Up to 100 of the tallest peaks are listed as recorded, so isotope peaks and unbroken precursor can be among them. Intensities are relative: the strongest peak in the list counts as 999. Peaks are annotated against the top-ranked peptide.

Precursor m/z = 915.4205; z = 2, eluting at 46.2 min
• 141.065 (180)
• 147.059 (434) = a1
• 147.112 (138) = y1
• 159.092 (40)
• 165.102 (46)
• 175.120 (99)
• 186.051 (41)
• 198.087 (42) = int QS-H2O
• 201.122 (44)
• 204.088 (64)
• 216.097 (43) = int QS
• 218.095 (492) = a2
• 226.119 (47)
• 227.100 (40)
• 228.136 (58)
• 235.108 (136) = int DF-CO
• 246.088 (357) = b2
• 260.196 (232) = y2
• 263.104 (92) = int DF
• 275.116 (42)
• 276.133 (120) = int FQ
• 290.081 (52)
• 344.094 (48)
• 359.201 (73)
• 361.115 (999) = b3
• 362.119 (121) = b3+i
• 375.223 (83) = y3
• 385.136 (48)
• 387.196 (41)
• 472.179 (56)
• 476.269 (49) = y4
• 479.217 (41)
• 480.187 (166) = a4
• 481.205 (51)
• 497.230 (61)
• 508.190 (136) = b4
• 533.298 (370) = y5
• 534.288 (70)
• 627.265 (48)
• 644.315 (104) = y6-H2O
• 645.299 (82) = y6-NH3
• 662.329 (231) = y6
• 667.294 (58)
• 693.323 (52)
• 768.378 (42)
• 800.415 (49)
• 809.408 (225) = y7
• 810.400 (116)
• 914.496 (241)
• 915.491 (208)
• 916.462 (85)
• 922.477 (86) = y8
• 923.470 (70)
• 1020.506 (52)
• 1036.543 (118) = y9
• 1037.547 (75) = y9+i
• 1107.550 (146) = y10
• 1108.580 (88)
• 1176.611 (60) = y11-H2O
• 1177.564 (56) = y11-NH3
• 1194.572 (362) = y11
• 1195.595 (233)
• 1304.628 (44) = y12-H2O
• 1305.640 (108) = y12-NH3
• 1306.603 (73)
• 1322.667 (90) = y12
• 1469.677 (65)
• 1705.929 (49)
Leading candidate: C[Propionamide]ADFQSANLFEGTDLK 0.75; else none of these 0.25

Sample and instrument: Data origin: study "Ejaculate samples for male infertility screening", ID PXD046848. Sample: Homo sapiens. The sample: material: whole ejaculate; clinical group: healthy normozoospermic fertile. The proteins underwent trypsin digestion. The experiment used Q Exactive HF as its mass spectrometer.